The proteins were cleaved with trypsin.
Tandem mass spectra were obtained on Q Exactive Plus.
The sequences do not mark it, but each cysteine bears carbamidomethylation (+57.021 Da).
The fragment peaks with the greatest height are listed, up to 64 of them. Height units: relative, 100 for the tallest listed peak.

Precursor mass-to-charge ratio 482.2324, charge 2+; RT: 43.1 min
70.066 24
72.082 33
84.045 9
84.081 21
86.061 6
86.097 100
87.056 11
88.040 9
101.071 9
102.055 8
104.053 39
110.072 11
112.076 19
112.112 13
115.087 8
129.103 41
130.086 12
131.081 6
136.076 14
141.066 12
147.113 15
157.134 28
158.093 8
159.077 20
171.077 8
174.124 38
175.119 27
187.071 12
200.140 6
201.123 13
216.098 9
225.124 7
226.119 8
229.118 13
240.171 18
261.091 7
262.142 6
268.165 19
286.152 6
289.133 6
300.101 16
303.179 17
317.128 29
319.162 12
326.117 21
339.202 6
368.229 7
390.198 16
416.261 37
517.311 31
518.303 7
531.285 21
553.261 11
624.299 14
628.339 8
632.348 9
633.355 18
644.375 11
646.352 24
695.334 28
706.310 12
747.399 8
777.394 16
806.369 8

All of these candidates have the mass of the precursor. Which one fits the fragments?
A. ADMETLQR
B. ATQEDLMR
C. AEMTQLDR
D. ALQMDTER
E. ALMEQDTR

Best fit: A
Matched ions (b and y): 7 for A, 1 for B, 3 for C, 1 for D and 1 for E.

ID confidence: 99%
Matched peaks:
immonium E-H2O	84.045
immonium L/I	86.097
immonium D	88.040
immonium Q	101.071
immonium E	102.055
immonium M	104.053
y1-NH3	158.093
a2	159.077
y1	175.119
b2	187.071
y2-NH3	286.152
b3-H2O	300.101
y2	303.179
y3	416.261
y4	517.311
y5-H2O	628.339
y5	646.352
y6	777.394